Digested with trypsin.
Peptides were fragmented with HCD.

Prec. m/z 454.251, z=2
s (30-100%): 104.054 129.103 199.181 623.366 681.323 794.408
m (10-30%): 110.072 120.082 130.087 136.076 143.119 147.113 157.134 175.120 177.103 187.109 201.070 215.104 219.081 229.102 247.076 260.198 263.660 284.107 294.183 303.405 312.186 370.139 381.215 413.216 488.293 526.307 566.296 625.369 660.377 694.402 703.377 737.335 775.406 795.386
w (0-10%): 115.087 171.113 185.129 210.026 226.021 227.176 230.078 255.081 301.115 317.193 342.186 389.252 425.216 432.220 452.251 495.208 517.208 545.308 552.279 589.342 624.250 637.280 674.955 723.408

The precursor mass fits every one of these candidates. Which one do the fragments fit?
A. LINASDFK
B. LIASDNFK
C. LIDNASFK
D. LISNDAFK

Choose C, LIDNASFK.

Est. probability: 99%
Identified fragments:
imm. F: 120.08
y1-H2O: 129.10
y1-NH3: 130.09
y1: 147.11
a2: 199.18
b2: 227.18
y2: 294.18
internal DNA: 301.12
y3: 381.22
y4: 452.25
y5: 566.30
y6: 681.32
y7: 794.41